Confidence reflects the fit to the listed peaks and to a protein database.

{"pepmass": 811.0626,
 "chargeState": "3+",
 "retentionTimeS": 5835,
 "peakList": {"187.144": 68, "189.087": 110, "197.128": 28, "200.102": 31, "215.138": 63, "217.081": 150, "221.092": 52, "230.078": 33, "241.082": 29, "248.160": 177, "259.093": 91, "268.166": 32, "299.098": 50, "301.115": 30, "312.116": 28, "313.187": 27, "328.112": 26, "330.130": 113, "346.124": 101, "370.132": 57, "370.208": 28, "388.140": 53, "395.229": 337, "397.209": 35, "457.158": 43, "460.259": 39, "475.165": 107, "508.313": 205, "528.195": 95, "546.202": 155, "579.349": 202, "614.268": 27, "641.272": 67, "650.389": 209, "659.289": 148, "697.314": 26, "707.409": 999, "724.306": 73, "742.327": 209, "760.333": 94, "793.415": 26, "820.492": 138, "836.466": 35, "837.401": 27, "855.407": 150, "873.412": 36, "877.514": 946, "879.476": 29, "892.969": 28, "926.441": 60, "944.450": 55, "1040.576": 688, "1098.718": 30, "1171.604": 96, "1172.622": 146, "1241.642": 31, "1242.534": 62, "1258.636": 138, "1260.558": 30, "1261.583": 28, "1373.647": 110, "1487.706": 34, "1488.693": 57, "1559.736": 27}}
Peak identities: y2 +TK (248.160); y3 +F (395.229); y4 +L (508.313); y5 +A (579.349); y6 +A (650.389); y7 +G (707.409); y8 +L (820.492); y9 +G (877.514); y10 +Y (1040.576); y11 +M (1171.604); y12 +S (1258.636); y14 +ND (1487.706); b2 +SE (217.081); b3 +E (346.124); b4 +E (475.165); b5 +A (546.202); b6 +L (659.289); b7 +T (760.333); b8 +L (873.412); b9 +A (944.450); b12 +NDS (1260.558); b3-H2O (328.112); b4-H2O (457.158); b5-H2O (528.195); b6-H2O (641.272); b7-H2O (742.327); b8-H2O (855.407); b9-H2O (926.441); b12-H2O (1242.534); a2 (189.087); internal LT-CO (187.144); internal LT-H2O (197.128); internal GAA (200.102); internal LT (215.138); internal YG (221.092); internal ND (230.078); internal EE-H2O (241.082); internal EE (259.093); internal AND (301.115); internal EEA-H2O (312.116); internal LGAA (313.187); internal EEA (330.130)
Putative IDs:
* SEEEALTLANDSMYGLGAALFTK | high, 99%
Theoretical neutral mass: 2430.1625 Da | Precursor error: +1.4 ppm | Bond coverage: 19 of 22 | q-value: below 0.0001 | Measured neutral mass: 2430.166 Da | Residues the ladder does not order: S1-E2, N10-D11, T22-K23

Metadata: Taxonomy: Sordaria macrospora. Sample conditions: strain: R19027 (wild type); genotype: wild type; genome: PRJNA391581; material: mycelium; time: 7 days; medium: BMM liquid medium; method: trypsin digestion, pH 8. Protein cleavage by trypsin.